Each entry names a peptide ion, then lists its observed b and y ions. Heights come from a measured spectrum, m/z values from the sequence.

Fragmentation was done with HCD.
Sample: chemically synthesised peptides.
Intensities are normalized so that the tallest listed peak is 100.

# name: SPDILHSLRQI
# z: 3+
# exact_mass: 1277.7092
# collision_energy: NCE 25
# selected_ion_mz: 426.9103
#M/Z | rel. int. | annotation
132.102 | 4 | y(1)
185.092 | 16 | b(2)
300.119 | 5 | b(3)
332.177 | 9 | b(6)++
377.222 | 25 | y(6)++
413.203 | 4 | b(4)
416.262 | 5 | y(3)
433.764 | 18 | y(7)++
490.306 | 15 | y(8)++
526.287 | 4 | b(5)
529.346 | 11 | y(4)
547.819 | 100 | y(9)++
596.346 | 69 | y(10)++
616.378 | 49 | y(5)
753.437 | 25 | y(6)
866.521 | 7 | y(7)

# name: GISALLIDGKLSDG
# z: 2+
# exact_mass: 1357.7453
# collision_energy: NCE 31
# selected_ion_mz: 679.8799
#M/Z | rel. int. | annotation
171.113 | 28 | b(2)
191.066 | 16 | y(2)
258.145 | 25 | b(3)
278.098 | 9 | y(3)
329.182 | 70 | b(4)
391.182 | 4 | y(4)
442.266 | 73 | b(5)
519.277 | 10 | y(5)
555.350 | 37 | b(6)
576.299 | 51 | y(6)
668.434 | 7 | b(7)
691.326 | 81 | y(7)
783.461 | 2 | b(8)
804.410 | 100 | y(8)
917.494 | 75 | y(9)
968.578 | 3 | b(10)
1030.578 | 24 | y(10)
1081.662 | 8 | b(11)
1101.615 | 8 | y(11)
1168.694 | 5 | b(12)
1188.647 | 12 | y(12)

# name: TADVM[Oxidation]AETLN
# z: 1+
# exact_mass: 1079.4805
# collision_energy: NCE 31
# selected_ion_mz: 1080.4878
#M/Z | rel. int. | annotation
288.119 | 94 | b(3)
387.187 | 82 | b(4)
534.223 | 100 | b(5)
605.260 | 82 | b(6)
734.303 | 52 | b(7)
835.350 | 45 | b(8)

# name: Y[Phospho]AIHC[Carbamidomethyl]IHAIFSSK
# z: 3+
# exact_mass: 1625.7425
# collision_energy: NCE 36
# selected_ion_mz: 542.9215
#M/Z | rel. int. | annotation
147.113 | 34 | y(1)
234.145 | 23 | y(2)
315.074 | 17 | b(2)
321.177 | 26 | y(3)
395.216 | 14 | y(7)++
428.158 | 2 | b(3)
468.245 | 32 | y(4)
488.199 | 100 | b(7)++
523.718 | 67 | b(8)++
531.774 | 11 | y(9)++
565.217 | 15 | b(4)
580.260 | 13 | b(9)++
581.329 | 17 | y(5)
600.303 | 29 | y(10)++
652.366 | 31 | y(6)
653.794 | 2 | b(10)++
725.248 | 21 | b(5)
789.425 | 13 | y(7)
838.332 | 33 | b(6)
902.509 | 7 | y(8)
975.391 | 5 | b(7)
1046.428 | 4 | b(8)
1062.540 | 10 | y(9)

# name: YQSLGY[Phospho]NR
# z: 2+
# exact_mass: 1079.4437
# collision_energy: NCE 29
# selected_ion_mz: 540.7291
#M/Z | rel. int. | annotation
175.119 | 2 | y(1)
289.162 | 2 | y(2)
292.129 | 27 | b(2)
351.652 | 2 | y(5)++
379.161 | 7 | b(3)
459.197 | 2 | y(7)++
532.192 | 3 | y(3)
589.213 | 30 | y(4)
702.297 | 16 | y(5)
789.329 | 100 | y(6)

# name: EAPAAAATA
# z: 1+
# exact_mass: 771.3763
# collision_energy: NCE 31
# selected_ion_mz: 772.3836
#M/Z | rel. int. | annotation
191.103 | 8 | y(2)
201.087 | 15 | b(2)
298.140 | 15 | b(3)
369.177 | 38 | b(4)
440.214 | 70 | b(5)
511.251 | 100 | b(6)
572.304 | 60 | y(7)
582.288 | 48 | b(7)
683.336 | 14 | b(8)

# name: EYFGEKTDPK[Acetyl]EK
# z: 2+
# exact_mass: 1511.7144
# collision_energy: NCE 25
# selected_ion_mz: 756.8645
#M/Z | rel. int. | annotation
147.113 | 7 | y(1)
276.155 | 5 | y(2)
293.113 | 10 | b(2)
440.182 | 3 | b(3)
497.203 | 1 | b(4)
537.277 | 7 | y(9)++
543.314 | 100 | y(4)
610.812 | 35 | y(10)++
619.290 | 2 | b(10)++
626.246 | 5 | b(5)
658.341 | 4 | y(5)
683.812 | 2 | b(11)++
692.343 | 20 | y(11)++
754.341 | 1 | b(6)
759.388 | 16 | y(6)
855.388 | 3 | b(7)
887.483 | 10 | y(7)
970.415 | 74 | b(8)
1016.526 | 4 | y(8)
1073.547 | 14 | y(9)
1220.616 | 7 | y(10)
1237.573 | 3 | b(10)
1366.616 | 7 | b(11)

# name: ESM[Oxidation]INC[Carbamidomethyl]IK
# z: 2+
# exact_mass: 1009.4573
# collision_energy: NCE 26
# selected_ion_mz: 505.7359
#M/Z | rel. int. | annotation
147.113 | 24 | y(1)
217.082 | 4 | b(2)
260.197 | 9 | y(2)
364.117 | 6 | b(3)
397.699 | 21 | y(6)++
420.228 | 25 | y(3)
441.215 | 12 | y(7)++
534.270 | 100 | y(4)
647.354 | 59 | y(5)
794.390 | 11 | y(6)
881.422 | 2 | y(7)

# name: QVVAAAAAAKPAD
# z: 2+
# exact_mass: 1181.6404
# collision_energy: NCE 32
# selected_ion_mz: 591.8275
#M/Z | rel. int. | annotation
134.045 | 2 | y(1)
205.082 | 2 | y(2)
228.134 | 77 | b(2)
302.135 | 100 | y(3)
327.203 | 33 | b(3)
398.240 | 12 | b(4)
430.230 | 39 | y(4)
469.277 | 9 | b(5)
501.267 | 21 | y(5)
540.314 | 6 | b(6)
572.304 | 31 | y(6)
611.351 | 6 | b(7)
643.341 | 38 | y(7)
682.388 | 4 | b(8)
714.378 | 38 | y(8)
753.425 | 2 | b(9)
785.415 | 31 | y(9)
856.452 | 35 | y(10)
955.521 | 37 | y(11)
1054.589 | 2 | y(12)

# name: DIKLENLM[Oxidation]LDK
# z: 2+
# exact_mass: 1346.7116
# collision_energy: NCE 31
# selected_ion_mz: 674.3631
#M/Z | rel. int. | annotation
147.113 | 15 | y(1)
229.118 | 9 | b(2)
262.140 | 20 | y(2)
357.213 | 7 | b(3)
375.224 | 13 | y(3)
470.297 | 26 | b(4)
487.255 | 2 | b(8)++
522.259 | 12 | y(4)
560.308 | 100 | y(9)++
599.340 | 9 | b(5)
616.850 | 37 | y(10)++
635.343 | 9 | y(5)
713.383 | 5 | b(6)
749.386 | 19 | y(6)
826.467 | 4 | b(7)
878.429 | 50 | y(7)
973.502 | 11 | b(8)
991.513 | 77 | y(8)
1086.586 | 2 | b(9)
1119.608 | 20 | y(9)
1201.613 | 4 | b(10)